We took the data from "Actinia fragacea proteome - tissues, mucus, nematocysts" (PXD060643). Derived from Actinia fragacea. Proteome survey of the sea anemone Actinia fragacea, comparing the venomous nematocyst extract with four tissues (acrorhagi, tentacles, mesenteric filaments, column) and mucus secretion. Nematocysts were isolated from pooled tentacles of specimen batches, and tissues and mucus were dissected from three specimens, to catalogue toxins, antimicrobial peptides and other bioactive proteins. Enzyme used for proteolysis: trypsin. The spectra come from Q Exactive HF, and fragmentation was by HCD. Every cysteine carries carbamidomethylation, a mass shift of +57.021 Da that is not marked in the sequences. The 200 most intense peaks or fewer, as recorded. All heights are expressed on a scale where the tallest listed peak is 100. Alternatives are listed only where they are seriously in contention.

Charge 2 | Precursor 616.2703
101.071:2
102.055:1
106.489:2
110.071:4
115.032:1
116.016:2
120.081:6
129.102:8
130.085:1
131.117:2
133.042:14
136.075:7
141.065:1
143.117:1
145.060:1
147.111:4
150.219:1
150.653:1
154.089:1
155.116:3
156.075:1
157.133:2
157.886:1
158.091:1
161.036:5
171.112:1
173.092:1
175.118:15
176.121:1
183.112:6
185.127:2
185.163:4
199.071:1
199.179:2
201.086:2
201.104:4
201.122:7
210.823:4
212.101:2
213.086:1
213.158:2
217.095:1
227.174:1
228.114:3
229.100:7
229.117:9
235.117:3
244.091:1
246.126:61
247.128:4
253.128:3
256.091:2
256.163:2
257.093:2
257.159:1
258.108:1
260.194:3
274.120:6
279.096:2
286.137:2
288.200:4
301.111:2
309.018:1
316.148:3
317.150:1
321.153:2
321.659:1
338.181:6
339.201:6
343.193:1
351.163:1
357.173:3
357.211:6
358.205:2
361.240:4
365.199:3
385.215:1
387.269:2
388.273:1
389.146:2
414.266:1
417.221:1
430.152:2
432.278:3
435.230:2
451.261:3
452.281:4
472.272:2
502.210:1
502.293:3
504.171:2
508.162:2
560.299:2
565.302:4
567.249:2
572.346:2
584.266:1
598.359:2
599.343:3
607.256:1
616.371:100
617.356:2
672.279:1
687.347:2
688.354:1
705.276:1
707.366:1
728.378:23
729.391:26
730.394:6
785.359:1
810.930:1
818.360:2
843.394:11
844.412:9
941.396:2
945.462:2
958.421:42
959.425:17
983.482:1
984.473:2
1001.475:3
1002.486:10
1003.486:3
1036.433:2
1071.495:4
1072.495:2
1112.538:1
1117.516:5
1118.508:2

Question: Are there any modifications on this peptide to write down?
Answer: The answer is no.

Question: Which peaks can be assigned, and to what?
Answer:
- a2, 246.126
- y7, 958.421
- y5, 728.378
- y7 13C, 959.425
- y1, 175.118
- a1, 133.042
- y6, 843.394
- int(ID), 229.117
- int(ID-28), 201.122
- immonium Y, 136.075
- b2, 274.120
- y2, 338.181
- y4, 565.302
- y8, 1071.495
- a2 13C, 247.128
- y3, 451.261
- int(DDYN), 508.162
- y7-17, 941.396
- b3, 389.146
- int(DY), 279.096
- b4, 504.171
- y2-17, 321.153
- y8 13C, 1072.495
- p-18(2+), 607.256
- y1-17, 158.091
- y1 13C, 176.121

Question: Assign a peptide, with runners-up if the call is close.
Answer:
- CIDDYNIYR (confident)

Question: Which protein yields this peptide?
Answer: EGF and laminin G domain-containing protein-like (LOC116295432, A0A6P8HRT5, Actinia tenebrosa), residues 831 to 839.

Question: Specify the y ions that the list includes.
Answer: y1, y2, y3, y4, y5, y6, y7 and y8.

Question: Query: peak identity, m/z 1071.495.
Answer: m/z 1071.495 corresponds to y8, i.e. the last 8 residues (IDDYNIYR), charge 1+.